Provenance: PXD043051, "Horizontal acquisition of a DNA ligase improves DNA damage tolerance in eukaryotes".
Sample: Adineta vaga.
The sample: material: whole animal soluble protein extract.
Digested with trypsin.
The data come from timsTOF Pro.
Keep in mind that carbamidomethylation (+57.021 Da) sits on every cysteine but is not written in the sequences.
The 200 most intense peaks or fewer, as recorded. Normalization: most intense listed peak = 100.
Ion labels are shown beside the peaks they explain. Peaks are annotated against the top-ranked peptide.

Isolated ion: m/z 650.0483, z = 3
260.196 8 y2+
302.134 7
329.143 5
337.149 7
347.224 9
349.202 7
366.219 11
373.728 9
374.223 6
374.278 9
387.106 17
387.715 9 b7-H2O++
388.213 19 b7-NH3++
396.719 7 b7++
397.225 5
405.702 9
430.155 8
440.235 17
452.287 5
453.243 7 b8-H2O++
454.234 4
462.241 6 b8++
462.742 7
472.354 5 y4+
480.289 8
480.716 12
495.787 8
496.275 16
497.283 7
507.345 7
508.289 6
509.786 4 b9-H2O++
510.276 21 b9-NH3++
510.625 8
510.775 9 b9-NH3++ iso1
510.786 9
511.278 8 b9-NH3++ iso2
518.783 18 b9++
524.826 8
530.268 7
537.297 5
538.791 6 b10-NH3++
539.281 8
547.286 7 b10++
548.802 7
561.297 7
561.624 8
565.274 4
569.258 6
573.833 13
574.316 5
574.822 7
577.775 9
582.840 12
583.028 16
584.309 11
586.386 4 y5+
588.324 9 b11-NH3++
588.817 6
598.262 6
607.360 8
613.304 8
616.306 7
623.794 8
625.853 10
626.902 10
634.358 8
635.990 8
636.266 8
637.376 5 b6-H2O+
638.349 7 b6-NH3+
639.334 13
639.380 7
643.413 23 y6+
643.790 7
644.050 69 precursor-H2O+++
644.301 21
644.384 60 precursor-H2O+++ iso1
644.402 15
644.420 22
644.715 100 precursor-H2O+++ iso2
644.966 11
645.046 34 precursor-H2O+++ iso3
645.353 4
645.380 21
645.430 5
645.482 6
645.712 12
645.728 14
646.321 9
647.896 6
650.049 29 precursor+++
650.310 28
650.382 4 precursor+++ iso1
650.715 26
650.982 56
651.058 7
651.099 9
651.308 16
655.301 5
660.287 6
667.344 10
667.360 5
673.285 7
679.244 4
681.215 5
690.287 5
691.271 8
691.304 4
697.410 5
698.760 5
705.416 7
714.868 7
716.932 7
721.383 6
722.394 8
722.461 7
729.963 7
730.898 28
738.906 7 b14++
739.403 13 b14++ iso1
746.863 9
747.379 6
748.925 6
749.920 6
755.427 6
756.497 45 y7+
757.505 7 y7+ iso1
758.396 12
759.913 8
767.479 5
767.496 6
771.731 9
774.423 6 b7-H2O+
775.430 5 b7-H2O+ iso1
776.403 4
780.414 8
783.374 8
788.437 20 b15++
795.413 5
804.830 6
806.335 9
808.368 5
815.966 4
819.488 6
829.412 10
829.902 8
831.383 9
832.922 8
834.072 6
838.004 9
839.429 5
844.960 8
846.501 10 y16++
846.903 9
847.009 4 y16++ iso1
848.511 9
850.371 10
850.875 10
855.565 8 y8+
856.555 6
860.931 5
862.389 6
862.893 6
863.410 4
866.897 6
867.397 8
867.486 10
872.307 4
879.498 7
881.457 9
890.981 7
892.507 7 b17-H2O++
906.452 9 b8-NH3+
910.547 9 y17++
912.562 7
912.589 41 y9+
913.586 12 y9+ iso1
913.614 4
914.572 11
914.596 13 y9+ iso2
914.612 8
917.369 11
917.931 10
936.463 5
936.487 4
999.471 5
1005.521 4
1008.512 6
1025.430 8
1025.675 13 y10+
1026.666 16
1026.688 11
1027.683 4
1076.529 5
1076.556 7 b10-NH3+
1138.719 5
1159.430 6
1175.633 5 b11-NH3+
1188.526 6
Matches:
* QKDGILHMLGVIGNVLIK: 0.99
PTMs: none
Formula: C88H154N24O23S
Theoretical neutral mass: 1947.1339 Da
Precursor error: -5.6 ppm
Matched intensity: 35%
Backbone bonds with an ion: 12 of 17
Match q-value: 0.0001
Measured neutral mass: 1947.123 Da